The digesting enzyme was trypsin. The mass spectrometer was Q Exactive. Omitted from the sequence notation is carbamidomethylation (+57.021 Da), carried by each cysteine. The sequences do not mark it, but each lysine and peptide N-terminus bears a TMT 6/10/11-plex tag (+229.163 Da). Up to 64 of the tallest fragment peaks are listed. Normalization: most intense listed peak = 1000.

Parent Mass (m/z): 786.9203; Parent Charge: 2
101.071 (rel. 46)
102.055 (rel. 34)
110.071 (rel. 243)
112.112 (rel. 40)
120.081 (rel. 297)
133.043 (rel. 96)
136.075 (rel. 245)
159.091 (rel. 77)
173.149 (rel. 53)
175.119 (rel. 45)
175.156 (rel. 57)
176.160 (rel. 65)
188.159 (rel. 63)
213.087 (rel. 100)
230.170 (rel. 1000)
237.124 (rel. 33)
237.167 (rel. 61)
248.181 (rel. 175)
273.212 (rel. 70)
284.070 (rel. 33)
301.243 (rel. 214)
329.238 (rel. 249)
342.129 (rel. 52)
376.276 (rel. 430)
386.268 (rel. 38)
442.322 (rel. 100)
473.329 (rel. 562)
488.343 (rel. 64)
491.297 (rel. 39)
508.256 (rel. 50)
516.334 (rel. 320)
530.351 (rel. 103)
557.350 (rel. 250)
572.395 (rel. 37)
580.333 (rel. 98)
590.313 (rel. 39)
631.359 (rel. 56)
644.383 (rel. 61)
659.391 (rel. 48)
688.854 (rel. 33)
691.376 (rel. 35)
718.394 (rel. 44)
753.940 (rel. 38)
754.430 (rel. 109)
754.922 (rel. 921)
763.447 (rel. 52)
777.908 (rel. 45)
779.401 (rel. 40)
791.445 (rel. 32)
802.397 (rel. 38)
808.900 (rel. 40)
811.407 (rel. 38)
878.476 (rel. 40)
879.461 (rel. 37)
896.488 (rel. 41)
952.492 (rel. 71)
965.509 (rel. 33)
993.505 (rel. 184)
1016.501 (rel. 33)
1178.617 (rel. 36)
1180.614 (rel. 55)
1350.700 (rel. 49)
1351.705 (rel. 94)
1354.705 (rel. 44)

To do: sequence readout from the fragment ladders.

With a charge of 2+, the precursor at m/z 786.9203 amounts to 1571.826 Da as a neutral molecule.

y series, read from the C-terminus, beginning at water plus a proton (19.018):
y1 376.276: +357.258 = K(+229.16)
y3 580.333: +204.057 = a gap consistent with G + M(+15.99)
y? 1016.501: +436.168 = an open gap
The gap from the last y ion to the whole peptide (MH+) is 556.33, which corresponds to an open gap

b series, read from the N-terminus, beginning at a proton (1.007):
b1 329.238: +328.231 = V with the terminal +229.16
b2 442.322: +113.084 = L/I
b3 557.350: +115.028 = D
b4 644.383: +87.033 = S
b5 791.445: +147.062 = F
b6 878.476: +87.031 = S
b7 993.505: +115.029 = maybe D
Between the last b ion and the whole peptide (MH+ - H2O): 561.32 = an open gap

Partial sequence: VLDSFS[115.029 Da][204.057 Da]K. L is written for L/I.

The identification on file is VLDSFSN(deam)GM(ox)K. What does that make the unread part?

115.029: N(deam), 115.027 by calculation
204.057: GM(ox), 204.057 by calculation
The peptide's calculated mass is 1571.827 Da.

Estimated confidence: 0.98
Explained peaks: 120.081 = imm F; 230.170 = intact tag; 301.243 = a1; 329.238 = b1; 376.276 = y1; 442.322 = b2; 516.334 = y3-CH4SO; 557.350 = b3; 580.333 = y3; 631.359 = y4-CH4SO; 644.383 = b4; 718.394 = y5-CH4SO; 754.922 = prec-CH4SO^2; 777.908 = prec-H2O^2; 791.445 = b5; 878.476 = b6; 952.492 = y7-CH4SO; 965.509 = a7; 993.505 = b7; 1016.501 = y7